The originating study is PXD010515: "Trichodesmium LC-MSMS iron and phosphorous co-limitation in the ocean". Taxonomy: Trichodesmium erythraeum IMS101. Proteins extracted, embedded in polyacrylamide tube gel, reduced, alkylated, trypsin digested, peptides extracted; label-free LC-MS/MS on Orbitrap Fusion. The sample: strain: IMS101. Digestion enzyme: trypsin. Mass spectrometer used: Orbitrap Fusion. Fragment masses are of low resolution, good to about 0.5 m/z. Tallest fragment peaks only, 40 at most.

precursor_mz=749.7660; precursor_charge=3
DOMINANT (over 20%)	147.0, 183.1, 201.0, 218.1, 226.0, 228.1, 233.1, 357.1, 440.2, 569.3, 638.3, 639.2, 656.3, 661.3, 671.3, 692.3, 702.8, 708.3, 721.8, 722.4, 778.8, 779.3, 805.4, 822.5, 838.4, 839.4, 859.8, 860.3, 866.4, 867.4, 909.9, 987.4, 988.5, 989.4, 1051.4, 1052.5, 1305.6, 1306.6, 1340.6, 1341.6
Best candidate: RGEILSPLPNLDHIYVVLAK, probability 99%
Modified residues: none
Molecular formula: C104H171N27O28
Theoretical neutral mass: 2246.2787 Da
Cleavages seen: 10 of 19
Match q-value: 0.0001
Species: Trichodesmium erythraeum
Observed mass: 2246.276 Da
Residues the ladder does not order: R1-L5, P7-L8, P9-D12, V17-L18
Fragment matches:
147.0	y1
218.1	y2
692.3	y6
805.4	y7
569.3	b5
656.3	b6
866.4	b8
1305.6	b12
722.4	b13^2
778.8	b14^2
859.8	b15^2
909.9	b16^2
1051.4	b19^2
201.0	y2-NH3
638.3	b6-H2O